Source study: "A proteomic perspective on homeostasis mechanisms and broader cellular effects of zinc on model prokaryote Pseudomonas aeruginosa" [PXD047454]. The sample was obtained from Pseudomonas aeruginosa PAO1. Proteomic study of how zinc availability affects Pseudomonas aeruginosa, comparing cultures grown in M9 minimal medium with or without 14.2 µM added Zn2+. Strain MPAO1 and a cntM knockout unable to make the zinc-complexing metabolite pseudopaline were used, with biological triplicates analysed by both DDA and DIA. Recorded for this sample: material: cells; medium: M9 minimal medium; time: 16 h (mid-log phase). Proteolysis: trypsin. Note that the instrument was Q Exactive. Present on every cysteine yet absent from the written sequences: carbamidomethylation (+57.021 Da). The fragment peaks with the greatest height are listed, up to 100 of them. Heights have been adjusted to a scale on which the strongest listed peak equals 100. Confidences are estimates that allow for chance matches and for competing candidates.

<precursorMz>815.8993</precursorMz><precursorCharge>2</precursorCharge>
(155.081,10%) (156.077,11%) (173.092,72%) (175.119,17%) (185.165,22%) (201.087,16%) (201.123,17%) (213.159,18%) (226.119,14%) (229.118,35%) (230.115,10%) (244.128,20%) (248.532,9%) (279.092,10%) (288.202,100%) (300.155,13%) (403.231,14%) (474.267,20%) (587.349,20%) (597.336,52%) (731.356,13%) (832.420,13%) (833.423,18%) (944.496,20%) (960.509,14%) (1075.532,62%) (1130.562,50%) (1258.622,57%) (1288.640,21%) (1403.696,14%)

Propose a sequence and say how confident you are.
1. TAAEGAGEDEILADIR - 99%

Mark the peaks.
| m/z | ion |
|---|---|
| 175.119 | y1+ |
| 288.202 | y2+ |
| 403.231 | y3+ |
| 474.267 | y4+ |
| 587.349 | y5+ |
| 944.496 | y8+ |
| 1130.562 | y10+ |
| 1258.622 | y12+ |
| 173.092 | b2+ |
| 244.128 | b3+ |
| 155.081 | b2-H2O+ |
| 226.119 | b3-H2O+ |
| 201.087 | AE internal |
| 201.123 | DI-CO internal |
| 229.118 | DI internal |
| 300.155 | LAD internal |

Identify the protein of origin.
Ribonuclease G (cafA, Q9HVU4), residues 168 to 183.

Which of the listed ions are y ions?
y1, y2, y3, y4, y5, y8, y10 and y12.

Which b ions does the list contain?
b2 and b3.